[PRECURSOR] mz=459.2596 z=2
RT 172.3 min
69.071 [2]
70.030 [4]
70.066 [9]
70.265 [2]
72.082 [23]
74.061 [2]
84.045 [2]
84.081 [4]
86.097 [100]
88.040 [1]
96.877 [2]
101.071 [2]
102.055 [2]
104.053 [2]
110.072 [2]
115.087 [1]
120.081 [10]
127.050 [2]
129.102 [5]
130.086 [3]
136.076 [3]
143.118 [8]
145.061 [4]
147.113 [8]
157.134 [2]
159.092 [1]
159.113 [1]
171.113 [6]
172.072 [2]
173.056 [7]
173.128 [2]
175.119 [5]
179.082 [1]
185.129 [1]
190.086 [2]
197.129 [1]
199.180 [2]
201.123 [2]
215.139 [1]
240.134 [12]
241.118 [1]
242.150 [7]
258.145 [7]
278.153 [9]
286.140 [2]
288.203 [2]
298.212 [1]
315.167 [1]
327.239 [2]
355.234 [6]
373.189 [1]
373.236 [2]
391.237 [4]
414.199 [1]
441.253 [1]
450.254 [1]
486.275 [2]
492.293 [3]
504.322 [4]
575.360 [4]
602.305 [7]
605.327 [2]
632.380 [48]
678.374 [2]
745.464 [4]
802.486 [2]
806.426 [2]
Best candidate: N[Deamidated]GIGALLMK
P(correct): 99%
Mods: deamidation on N1 | Mass error: -0.6 ppm | Share of listed intensity explained: 66% | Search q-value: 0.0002 | Measured neutral mass: 916.505 Da
Assignments: 86.10 = immonium L/I, 632.38 = y6, 278.15 = y2, 147.11 = y1, 143.12 = internal GI-CO, 242.15 = internal IGA, 173.06 = b2, 258.15 = a3, 171.11 = internal GI, 355.23 = internal IGAL, 129.10 = y1-H2O, 391.24 = y3, 575.36 = y5, 84.08 = immonium K-NH3, 145.06 = a2, 504.32 = y4, 745.46 = y7, 130.09 = y1-NH3, 373.24 = y7^2, 802.49 = y8, 104.05 = immonium M, 286.14 = b3, 157.13 = internal AL-CO, 450.25 = prec-H2O^2, 185.13 = internal AL, 414.20 = b5, 88.04 = a1, 298.21 = internal ALL

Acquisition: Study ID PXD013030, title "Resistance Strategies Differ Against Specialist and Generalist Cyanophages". Proteolysis was carried out with trypsin. Precursors were fragmented using HCD; instrument: Q Exactive.